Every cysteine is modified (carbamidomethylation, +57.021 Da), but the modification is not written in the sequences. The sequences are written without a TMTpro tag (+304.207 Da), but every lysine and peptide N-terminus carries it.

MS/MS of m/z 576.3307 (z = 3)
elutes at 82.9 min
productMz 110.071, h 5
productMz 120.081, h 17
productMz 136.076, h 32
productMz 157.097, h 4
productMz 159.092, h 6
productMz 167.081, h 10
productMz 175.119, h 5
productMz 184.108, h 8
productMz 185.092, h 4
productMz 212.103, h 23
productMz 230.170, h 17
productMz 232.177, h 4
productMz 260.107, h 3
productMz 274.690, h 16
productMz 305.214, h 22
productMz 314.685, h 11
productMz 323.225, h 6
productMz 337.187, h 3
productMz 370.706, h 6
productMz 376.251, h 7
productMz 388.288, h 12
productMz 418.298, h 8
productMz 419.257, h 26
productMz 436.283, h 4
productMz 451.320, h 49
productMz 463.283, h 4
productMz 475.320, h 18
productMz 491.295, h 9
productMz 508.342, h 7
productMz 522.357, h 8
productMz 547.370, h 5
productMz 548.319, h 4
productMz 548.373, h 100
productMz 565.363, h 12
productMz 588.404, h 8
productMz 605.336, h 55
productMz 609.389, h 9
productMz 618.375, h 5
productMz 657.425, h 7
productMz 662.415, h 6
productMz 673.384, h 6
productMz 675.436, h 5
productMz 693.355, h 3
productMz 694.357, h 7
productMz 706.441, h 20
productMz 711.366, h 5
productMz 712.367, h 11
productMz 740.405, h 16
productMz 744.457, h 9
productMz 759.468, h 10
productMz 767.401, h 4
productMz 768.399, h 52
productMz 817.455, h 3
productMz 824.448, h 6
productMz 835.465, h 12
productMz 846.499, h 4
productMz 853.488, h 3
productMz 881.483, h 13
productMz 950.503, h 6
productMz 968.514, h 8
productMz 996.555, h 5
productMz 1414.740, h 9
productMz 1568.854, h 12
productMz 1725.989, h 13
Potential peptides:
#1 NWYISPNPK [0.99]
Chemical formula: C69[13C]14H125N15[15N]4O20
Theoretical neutral mass: 1725.9699 Da
Mass error: +0.2 ppm
Intensity explained: 59%
Cleavages seen: 8 of 8
Protein: Collagen alpha-1(I) chain (Col1a1, P11087)
Position in protein: 1300-1308
Protein's organism: Mus musculus
Observed mass: 1725.970 Da
Residues the ladder does not order: none
Fragment assignments: 451.32 y1+; 548.37 y2+; 274.69 y2++; 662.42 y3+; 759.47 y4+; 846.50 y5+; 419.26 b1+; 605.34 b2+; 768.40 b3+; 881.48 b4+; 968.51 b5+; 950.50 b5-H2O+; 740.41 a3+; 853.49 a4+; 157.10 internal-SP-CO; 167.08 internal-SP-H2O; 184.11 internal-PN-CO; 185.09 internal-SP; 212.10 internal-PN; 136.08 imm. Y; 159.09 imm. W; 305.21 tag ion

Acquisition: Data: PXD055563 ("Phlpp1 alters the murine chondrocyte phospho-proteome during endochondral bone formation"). The sample was sourced from Mus musculus. Experimental condition: material: chondrocytes; extract: total protein (unenriched); fraction: 06. Digestion enzyme: trypsin. Measured on Orbitrap Fusion Lumos.